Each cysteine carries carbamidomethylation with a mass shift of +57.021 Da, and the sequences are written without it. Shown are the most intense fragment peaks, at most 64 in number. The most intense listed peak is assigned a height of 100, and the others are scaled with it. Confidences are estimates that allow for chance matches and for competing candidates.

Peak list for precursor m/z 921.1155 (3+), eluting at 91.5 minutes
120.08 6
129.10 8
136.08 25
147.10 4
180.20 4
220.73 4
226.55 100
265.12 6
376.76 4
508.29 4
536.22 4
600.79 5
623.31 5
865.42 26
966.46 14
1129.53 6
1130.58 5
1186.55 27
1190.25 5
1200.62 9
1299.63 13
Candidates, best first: {"AAKDVSEAEALDYVLGYTGANDVSFR": "90%"}
Modified residues: none | Elemental formula: C121H185N31O43 | Theoretical neutral mass: 2760.3243 Da | Mass error: +0.2 ppm | Share of listed intensity explained: 47% | Backbone bonds with an ion: 7 of 25 | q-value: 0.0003 | Residues whose order the peaks leave open: A1-D12, Y13-V14, G19-D22, V23-R26
Annotated peaks: [(1186.55, "y11"), (865.42, "y8"), (136.08, "imm Y"), (966.46, "y9"), (1299.63, "y12"), (265.12, "int. YT"), (120.08, "imm F"), (1129.53, "y10"), (600.79, "b12²⁺"), (508.29, "y4")]

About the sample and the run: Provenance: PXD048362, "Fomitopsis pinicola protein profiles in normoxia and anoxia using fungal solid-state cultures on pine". The sample was obtained from Fomitopsis pinicola. The enzyme used for digestion was trypsin. The instrument was Orbitrap Exploris 480.